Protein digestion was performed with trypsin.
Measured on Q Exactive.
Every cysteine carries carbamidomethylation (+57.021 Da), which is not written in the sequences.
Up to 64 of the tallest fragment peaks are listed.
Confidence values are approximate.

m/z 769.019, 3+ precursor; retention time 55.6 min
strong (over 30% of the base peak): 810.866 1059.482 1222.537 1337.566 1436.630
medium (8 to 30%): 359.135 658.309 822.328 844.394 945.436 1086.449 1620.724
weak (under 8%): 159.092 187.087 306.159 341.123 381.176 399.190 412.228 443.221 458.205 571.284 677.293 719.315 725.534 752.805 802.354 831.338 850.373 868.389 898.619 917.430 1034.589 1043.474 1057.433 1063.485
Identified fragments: 1337.57 is y10, 810.87 is y13^2, 1222.54 is y9, 1059.48 is y8, 1436.63 is y11, 1620.72 is y13, 658.31 is y5, 945.44 is y7, 844.39 is y6, 359.14 is b3, 159.09 is immonium W, 571.28 is b5, 443.22 is y3, 399.19 is internal PSVD, 802.35 is y13-NH3^2, 341.12 is b3-H2O, 458.21 is b4, 306.16 is y2
Likeliest peptide: DGWVLNPSVDYNTWSQHMR
Match probability: 0.99
Other possibilities: none
Mods: none
Monoisotopic mass: 2304.0382 Da
Share of listed intensity explained: 86%
Order not shown by the fragments: D1-W3, P7-S8, S15-Q16, M18-R19